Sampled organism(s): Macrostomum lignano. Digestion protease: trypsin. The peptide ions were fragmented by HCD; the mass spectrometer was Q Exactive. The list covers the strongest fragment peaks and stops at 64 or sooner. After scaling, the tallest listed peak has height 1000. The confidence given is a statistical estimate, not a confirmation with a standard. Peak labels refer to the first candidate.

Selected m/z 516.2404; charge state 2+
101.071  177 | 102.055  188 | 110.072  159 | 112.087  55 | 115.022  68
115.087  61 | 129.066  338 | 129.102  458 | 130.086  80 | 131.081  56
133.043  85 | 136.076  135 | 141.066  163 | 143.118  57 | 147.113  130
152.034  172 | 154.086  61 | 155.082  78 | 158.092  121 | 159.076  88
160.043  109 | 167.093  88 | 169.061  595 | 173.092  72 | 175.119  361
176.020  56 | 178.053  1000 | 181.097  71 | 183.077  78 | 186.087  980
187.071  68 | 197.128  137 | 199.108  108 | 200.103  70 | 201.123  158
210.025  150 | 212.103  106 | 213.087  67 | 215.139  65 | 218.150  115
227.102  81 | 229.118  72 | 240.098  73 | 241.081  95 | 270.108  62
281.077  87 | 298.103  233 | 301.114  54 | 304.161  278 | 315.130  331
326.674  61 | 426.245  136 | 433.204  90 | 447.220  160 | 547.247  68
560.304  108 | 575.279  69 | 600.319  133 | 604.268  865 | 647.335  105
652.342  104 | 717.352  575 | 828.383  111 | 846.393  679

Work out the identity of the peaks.
* 175.119 = y1
* 304.161 = y2
* 433.204 = y3
* 547.247 = y4
* 604.268 = y5
* 717.352 = y6
* 846.393 = y7
* 186.087 = b2
* 315.130 = b3
* 828.383 = y7-H2O
* 169.061 = b2-NH3
* 298.103 = b3-NH3
* 158.092 = a2
* 301.114 = int. GNE
* 101.071 = imm. Q
* 102.055 = imm. E
* 112.087 = imm. R-NH3

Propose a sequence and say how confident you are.
GQELGNEER (confidence 99%)

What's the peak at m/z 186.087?
The peak at m/z 186.087 is assigned to b2, which represents the first 2 residues (GQ), charge 1+.

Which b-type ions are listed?
b2 and b3.